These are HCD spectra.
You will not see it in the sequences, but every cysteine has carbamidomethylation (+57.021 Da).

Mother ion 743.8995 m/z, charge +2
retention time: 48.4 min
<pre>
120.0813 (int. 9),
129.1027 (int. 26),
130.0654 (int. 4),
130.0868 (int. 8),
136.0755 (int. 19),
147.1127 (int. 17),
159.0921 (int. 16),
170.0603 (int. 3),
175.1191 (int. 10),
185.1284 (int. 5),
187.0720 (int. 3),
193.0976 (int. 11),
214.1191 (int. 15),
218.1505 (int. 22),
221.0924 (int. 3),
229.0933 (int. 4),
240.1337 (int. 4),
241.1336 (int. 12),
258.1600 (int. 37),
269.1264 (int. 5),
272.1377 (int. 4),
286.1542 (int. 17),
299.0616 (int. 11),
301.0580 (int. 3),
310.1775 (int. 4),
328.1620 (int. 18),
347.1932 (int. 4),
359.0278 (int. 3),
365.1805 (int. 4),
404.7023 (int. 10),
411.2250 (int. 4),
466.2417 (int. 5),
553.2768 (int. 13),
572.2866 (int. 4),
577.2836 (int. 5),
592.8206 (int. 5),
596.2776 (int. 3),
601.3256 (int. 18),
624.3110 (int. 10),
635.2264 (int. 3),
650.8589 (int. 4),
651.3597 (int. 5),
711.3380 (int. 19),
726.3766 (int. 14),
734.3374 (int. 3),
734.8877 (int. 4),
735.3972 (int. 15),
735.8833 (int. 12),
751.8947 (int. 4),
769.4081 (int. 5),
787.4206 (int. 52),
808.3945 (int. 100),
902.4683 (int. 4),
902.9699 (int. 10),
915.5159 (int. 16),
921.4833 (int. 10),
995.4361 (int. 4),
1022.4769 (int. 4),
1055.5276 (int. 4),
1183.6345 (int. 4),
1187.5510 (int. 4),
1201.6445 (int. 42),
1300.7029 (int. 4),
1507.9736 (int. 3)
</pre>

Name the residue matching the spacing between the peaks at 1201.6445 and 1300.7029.
Difference 99.0584, in line with valine (V) (residue mass 99.0684).

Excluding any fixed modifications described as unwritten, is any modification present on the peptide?
Modifications to report: none.

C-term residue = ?
Residue: lysine (K).

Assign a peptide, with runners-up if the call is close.
WVGTQKPLTEEAK
Conf.: 99%

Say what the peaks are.
787.4206 y7
1201.6445 y11
258.1600 a2
129.1027 y1-H2O
218.1505 y2
601.3256 y11(2+)
286.1542 b2
147.1127 y1
159.0921 imm. W
915.5159 y8
130.0868 y1-NH3
651.3597 y12(2+)+i
769.4081 y7-H2O
577.2836 y5
1300.7029 y12
650.8589 y12(2+)
347.1932 y3
1183.6345 y11-H2O
734.8877 parent-H2O(2+)
572.2866 b5

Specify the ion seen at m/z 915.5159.
Identity of m/z 915.5159: y8 - the last 8 residues (KPLTEEAK), charge 1+.

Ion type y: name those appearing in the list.
y1, y2, y3, y5, y7, y8, y11 and y12.